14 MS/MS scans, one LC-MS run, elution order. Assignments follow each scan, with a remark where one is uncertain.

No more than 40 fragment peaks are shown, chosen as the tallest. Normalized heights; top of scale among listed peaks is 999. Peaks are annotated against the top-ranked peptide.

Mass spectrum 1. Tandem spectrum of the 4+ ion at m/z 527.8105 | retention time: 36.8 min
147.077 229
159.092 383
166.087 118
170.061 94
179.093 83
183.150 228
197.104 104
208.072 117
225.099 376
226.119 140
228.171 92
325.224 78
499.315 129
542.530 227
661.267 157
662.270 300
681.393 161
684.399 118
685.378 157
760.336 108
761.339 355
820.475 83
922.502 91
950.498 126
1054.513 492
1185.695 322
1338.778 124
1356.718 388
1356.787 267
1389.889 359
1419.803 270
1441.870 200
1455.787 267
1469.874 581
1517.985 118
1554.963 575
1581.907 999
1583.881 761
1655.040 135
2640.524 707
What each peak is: -
Possible peptides: no peptide assigned

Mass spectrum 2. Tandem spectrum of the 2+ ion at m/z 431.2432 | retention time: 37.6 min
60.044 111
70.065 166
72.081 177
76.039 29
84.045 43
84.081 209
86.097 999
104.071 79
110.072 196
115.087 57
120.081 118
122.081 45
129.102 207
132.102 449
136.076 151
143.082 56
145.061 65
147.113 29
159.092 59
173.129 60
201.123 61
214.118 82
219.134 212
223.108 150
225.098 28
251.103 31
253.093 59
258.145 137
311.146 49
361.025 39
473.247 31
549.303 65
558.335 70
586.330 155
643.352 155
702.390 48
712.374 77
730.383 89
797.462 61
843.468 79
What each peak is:
* 132.10 = y1 +L
* 219.13 = y2 +S
* 143.08 = b2 +AA
* 473.25 = b5 +RSS
* 586.33 = b6 +L
* 643.35 = b7 +G
* 730.38 = b8 +S
* 201.12 = y2-H2O
* 258.15 = y3-H2O
* 712.37 = b8-H2O
* 115.09 = a2
* 558.34 = a6
* 702.39 = a8
* 145.06 = int. GS
* 60.04 = imm S
* 86.10 = imm L/I
Possible peptides:
* AARSSLGSL (95%)

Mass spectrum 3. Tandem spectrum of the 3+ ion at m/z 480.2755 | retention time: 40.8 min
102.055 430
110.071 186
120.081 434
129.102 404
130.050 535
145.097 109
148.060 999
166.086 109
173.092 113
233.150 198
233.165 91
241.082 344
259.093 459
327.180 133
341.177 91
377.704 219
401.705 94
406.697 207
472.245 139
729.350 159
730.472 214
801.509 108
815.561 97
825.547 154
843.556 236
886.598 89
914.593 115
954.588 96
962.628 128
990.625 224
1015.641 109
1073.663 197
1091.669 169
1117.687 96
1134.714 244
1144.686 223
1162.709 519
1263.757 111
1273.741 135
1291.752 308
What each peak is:
* 148.06 = y1 +E
* 730.47 = b6
* 843.56 = b7 +I
* 990.63 = b8 +F
* 1091.67 = b9 +T
* 1162.71 = b10 +A
* 1291.75 = b11 +E
* 130.05 = y1-H2O
* 259.09 = y2-H2O
* 825.55 = b7-H2O
* 1073.66 = b9-H2O
* 1273.74 = b11-H2O
* 815.56 = a7
* 962.63 = a8
* 1134.71 = a10
* 1263.76 = a11
* 145.10 = int. TA-CO
* 173.09 = int. TA
* 102.06 = imm E
* 120.08 = imm F
Possible peptides:
* KRFIGKIFTAEE (95%)

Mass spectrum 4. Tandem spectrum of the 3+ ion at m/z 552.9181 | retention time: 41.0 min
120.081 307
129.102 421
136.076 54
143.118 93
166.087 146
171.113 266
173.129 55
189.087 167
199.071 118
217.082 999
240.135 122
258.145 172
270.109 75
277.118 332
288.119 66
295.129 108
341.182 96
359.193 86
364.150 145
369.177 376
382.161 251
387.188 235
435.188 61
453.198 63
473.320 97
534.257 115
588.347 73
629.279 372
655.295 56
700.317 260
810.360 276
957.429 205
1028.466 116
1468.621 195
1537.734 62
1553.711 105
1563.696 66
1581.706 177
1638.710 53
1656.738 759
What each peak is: -
Possible peptides: none found

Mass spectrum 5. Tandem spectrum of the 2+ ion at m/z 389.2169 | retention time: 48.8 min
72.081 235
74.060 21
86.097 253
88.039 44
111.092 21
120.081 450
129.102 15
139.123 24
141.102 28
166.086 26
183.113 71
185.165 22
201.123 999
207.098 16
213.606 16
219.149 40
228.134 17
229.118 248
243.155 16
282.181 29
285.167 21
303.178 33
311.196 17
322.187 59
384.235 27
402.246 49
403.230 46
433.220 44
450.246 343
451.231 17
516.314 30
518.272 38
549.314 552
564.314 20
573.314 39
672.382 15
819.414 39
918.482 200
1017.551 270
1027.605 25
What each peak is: -
Possible peptides: unassigned
A peptide near this m/z would explain some peaks: FVRDMIREV/3 at m/z 388.88, with y3 403.23, y4 516.31, b4 518.27, y7 918.48, y8 1017.55

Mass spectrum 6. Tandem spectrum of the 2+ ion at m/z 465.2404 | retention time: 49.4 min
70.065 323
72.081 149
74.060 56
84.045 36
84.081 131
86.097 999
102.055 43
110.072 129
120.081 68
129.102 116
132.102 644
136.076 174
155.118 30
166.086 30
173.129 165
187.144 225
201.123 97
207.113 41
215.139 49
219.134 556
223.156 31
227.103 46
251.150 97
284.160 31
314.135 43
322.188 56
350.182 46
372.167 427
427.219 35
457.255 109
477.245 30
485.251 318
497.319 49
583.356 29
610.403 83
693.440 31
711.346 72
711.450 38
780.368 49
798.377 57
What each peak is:
* 132.10 = y1 +L
* 219.13 = y2 +S
* 372.17 = b3 +YAH
* 485.25 = b4 +L
* 711.35 = b6 +PE
* 798.38 = b7 +S
* 201.12 = y2-H2O
* 427.22 = y4-H2O
* 780.37 = b7-H2O
* 207.11 = a2
* 457.26 = a4
* 223.16 = int. HL-CO
* 227.10 = int. PE
* 251.15 = int. HL
* 314.14 = int. PES
* 322.19 = int. AHL
* 477.25 = int. HLPE
* 70.07 = imm P
* 84.05 = imm E-H2O
* 86.10 = imm L/I
* 102.06 = imm E
* 110.07 = imm H
* 136.08 = imm Y
Possible peptides:
* YAHLPESL (75%)

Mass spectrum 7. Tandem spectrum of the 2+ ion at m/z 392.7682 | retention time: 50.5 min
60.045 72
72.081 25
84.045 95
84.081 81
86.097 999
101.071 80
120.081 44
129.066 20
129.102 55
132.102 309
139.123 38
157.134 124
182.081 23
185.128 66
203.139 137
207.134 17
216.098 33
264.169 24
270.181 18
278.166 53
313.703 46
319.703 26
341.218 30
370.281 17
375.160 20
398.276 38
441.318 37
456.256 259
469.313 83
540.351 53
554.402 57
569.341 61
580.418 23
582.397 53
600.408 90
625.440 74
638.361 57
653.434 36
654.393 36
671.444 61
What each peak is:
* 132.10 = y1 +L
* 203.14 = y2 +A
* 600.41 = y6
* 671.44 = y7 +A
* 185.13 = b2 +LA
* 469.31 = b5 +KVG
* 582.40 = b6 +I
* 653.43 = b7 +A
* 157.13 = a2
* 441.32 = a5
* 554.40 = a6
* 625.44 = a7
* 270.18 = int. VGI
* 341.22 = int. VGIA
* 398.28 = int. KVGI
* 72.08 = imm V
* 84.08 = imm K-NH3
* 86.10 = imm L/I
Possible peptides:
* LAKVGIAL (80%)

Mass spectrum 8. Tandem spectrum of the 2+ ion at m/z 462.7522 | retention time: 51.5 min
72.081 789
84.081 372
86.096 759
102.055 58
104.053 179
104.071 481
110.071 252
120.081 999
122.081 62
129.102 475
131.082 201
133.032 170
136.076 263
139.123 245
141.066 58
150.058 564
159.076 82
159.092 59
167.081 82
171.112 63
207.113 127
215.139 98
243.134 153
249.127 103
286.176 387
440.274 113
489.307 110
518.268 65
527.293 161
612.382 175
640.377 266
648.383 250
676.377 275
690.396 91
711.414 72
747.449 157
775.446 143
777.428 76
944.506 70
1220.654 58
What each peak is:
* 150.06 = y1 +M
* 249.13 = y2 +V
* 690.40 = y6
* 777.43 = y7 +S
* 676.38 = b6
* 775.45 = b7 +V
* 207.11 = a2
* 648.38 = a6
* 747.45 = a7
* 131.08 = int. SA-CO
* 141.07 = int. SA-H2O
* 159.08 = int. SA
* 215.14 = int. TL
* 72.08 = imm V
* 86.10 = imm L/I
* 104.05 = imm M
* 120.08 = imm F
Possible peptides:
* FSARTLVM (85%)

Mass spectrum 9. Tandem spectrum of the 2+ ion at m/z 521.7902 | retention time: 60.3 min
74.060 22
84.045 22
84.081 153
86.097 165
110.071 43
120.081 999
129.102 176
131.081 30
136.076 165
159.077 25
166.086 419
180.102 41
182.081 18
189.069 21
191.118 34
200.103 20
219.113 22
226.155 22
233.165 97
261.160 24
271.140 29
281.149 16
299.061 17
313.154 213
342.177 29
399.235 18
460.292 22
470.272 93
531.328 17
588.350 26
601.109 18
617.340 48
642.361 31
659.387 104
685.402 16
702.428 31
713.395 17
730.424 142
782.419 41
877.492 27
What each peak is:
* 166.09 = y1 +F
* 313.15 = y2 +F
* 782.42 = y7
* 261.16 = b2 +FL
* 460.29 = b4 +KA
* 588.35 = b5 +Q
* 659.39 = b6 +A
* 730.42 = b7 +A
* 877.49 = b8 +F
* 642.36 = b6-NH3
* 713.40 = b7-NH3
* 233.17 = a2
* 702.43 = a7
* 191.12 = int. AF-CO
* 200.10 = int. AQ
* 219.11 = int. AF
* 271.14 = int. AQA
* 342.18 = int. AQAA
* 399.24 = int. KAQA
* 84.05 = imm Q-NH3
* 84.08 = imm K-NH3
* 86.10 = imm L/I
* 120.08 = imm F
Possible peptides:
* FLKAQAAFF (95%)

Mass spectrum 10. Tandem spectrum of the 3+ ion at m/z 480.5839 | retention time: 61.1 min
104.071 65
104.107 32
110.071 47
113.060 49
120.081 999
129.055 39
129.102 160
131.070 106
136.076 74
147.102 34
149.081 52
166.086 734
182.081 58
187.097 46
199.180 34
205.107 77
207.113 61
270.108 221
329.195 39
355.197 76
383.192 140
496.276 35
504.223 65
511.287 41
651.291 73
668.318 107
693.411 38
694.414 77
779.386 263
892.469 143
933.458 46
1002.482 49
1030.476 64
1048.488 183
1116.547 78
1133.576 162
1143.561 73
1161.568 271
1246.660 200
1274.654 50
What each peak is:
* 166.09 = y1 +F
* 504.22 = b4
* 651.29 = b5 +F
* 779.39 = b6 +K
* 933.46 = b8 +PG
* 1048.49 = b9 +D
* 1161.57 = b10 +L
* 1274.65 = b11 +I
* 1030.48 = b9-H2O
* 1143.56 = b10-H2O
* 1133.58 = a10
* 1246.66 = a11
* 270.11 = int. PGD
* 383.19 = int. PGDL
* 496.28 = int. PGDLI
* 120.08 = imm F
Possible peptides:
* MTRDFKPGDLIF (98%)

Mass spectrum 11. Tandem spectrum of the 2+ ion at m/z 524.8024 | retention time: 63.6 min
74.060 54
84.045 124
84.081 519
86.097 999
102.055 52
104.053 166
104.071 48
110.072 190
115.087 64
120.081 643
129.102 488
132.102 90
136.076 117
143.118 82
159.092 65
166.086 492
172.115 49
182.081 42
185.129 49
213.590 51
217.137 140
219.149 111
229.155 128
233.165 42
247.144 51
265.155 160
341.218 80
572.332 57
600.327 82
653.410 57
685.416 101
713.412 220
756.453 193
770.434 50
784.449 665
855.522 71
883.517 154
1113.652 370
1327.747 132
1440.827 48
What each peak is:
* 166.09 = y1 +F
* 265.16 = y2 +V
* 600.33 = b5
* 713.41 = b6 +L
* 784.45 = b7 +A
* 883.52 = b8 +V
* 247.14 = y2-H2O
* 572.33 = a5
* 685.42 = a6
* 756.45 = a7
* 855.52 = a8
* 185.13 = int. LA
* 84.05 = imm Q-NH3
* 86.10 = imm L/I
* 104.05 = imm M
* 120.08 = imm F
Possible peptides:
* MARQLLAVF (90%)

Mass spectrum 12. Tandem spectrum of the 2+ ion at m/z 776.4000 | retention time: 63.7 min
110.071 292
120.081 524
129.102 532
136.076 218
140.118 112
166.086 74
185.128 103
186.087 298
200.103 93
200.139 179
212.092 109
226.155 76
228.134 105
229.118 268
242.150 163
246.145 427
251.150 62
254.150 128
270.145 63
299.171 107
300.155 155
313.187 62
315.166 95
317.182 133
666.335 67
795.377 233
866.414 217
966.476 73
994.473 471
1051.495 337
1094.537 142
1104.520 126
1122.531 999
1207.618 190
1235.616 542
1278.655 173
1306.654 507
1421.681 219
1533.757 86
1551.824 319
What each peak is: -
Possible peptides: unknown

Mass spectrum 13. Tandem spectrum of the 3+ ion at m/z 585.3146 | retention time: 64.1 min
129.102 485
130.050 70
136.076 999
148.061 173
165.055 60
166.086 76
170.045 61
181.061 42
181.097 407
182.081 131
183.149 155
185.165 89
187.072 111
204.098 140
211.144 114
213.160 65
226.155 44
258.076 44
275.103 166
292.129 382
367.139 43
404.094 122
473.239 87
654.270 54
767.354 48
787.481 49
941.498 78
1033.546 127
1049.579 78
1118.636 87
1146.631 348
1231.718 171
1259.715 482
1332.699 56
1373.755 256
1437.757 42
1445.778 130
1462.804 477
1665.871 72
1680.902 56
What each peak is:
* 204.10 = y2 +NA
* 1462.80 = y12
* 292.13 = b2 +YQ
* 1437.76 = b11
* 187.07 = y2-NH3
* 1445.78 = y12-NH3
* 275.10 = b2-NH3
* 473.24 = int. PLFD
* 136.08 = imm Y
Possible peptides:
* YQPLFDKRFEIINA (60%)

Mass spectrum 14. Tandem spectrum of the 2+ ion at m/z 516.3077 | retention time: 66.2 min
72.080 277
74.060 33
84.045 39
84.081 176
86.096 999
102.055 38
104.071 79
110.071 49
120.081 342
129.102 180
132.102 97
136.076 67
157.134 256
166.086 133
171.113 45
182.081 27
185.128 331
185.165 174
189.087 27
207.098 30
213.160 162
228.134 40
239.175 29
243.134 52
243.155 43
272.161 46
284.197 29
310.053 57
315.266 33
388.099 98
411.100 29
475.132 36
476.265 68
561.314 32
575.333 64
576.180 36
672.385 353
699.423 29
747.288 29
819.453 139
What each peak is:
* 132.10 = y1 +L
* 476.27 = y4 +GRM
* 575.33 = y5 +V
* 672.39 = y6 +P
* 819.45 = y7 +F
* 213.16 = b2 +VI
* 185.17 = a2
* 72.08 = imm V
* 86.10 = imm L/I
* 120.08 = imm F
Possible peptides:
* VIFPVGRML (95%)

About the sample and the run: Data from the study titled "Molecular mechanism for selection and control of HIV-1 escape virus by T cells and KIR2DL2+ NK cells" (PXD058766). Species listed for the study: Homo sapiens and Human immunodeficiency virus 1. Sample conditions: strain: CD4.221-C*12:02; material: B lymphoblastoid cells; treatment: HIV-1 NL4-3 PolV472A infection; genotype: virus Pol V472A mutant; time: 3 days post infection; extract: HLA class I peptides (W6/32 immunoprecipitation); fraction: even fraction pool. Was there a digestion step? No, the peptides were measured without protease treatment. Source instrument: Q Exactive HF.